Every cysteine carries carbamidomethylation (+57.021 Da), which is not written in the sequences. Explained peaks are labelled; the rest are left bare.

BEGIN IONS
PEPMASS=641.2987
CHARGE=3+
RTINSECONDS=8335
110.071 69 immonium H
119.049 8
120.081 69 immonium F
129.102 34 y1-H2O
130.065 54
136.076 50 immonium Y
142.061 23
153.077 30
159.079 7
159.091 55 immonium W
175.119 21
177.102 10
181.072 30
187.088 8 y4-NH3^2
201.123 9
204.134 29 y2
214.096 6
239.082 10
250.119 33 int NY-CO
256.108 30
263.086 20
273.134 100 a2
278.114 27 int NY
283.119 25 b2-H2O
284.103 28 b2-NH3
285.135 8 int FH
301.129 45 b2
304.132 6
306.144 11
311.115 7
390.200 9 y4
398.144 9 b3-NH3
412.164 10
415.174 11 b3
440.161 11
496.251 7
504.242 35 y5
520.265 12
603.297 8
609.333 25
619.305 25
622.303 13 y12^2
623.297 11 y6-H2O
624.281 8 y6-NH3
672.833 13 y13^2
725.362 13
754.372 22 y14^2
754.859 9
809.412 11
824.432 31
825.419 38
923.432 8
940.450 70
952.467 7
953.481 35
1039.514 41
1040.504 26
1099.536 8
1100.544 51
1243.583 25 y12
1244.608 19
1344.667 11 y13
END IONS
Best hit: NWNYTGVVEAFHNGEGK (prob. 90%)
Modifications: none | Formula: C86H120N24O27 | Matched intensity: 50% | Backbone bonds with an ion: 7 of 16 | Order not shown by the fragments: N1-W2, G6-H12, G14-E15, G16-K17

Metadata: The proteins had been digested by trypsin. Instrument of acquisition: Q Exactive.